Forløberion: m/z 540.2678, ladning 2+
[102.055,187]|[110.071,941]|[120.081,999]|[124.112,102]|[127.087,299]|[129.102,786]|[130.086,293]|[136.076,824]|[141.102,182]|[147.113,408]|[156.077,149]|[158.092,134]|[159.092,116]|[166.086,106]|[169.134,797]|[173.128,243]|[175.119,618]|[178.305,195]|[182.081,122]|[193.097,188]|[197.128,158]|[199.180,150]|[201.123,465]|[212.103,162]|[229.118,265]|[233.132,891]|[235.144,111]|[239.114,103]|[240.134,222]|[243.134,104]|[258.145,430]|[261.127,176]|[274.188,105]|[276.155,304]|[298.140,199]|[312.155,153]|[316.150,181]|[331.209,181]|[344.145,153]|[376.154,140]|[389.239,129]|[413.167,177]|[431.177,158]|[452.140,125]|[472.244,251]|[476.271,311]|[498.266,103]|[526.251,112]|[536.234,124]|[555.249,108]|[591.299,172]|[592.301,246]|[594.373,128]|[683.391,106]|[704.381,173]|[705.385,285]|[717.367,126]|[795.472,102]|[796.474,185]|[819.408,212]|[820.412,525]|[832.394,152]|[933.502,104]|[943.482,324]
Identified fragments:
147.113 y1 +K
276.155 y2 +E
389.239 y3 +L
476.271 y4 +S
591.299 y5 +D
704.381 y6 +I
819.408 y7 +D
261.127 b2 +M(ox)L
376.154 b3 +D
129.102 y1-H2O
130.086 y1-NH3
258.145 y2-H2O
197.128 b2-CH4SO
312.155 b3-CH4SO
233.132 a2
298.140 int IDS-H2O
316.150 int IDS
344.145 int DID
431.177 int DIDS
102.055 immonium E
Proposed peptide: M(ox)LDIDSLEK, confident, 99%
Molecular formula: C45H78N10O18S; Monoisotopic mass: 1078.5216 Da; Backbone bonds with an ion: 7 of 8; Protein match: Proteasome subunit alpha type (O3P69_001052, A0AAW0USB6); Position in protein: 222-230; Residues the ladder does not order: M1-L2

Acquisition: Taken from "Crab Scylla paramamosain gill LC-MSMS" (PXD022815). Sample species: Scylla paramamosain. The proteins underwent trypsin digestion. Measured on Orbitrap Fusion Lumos (HCD).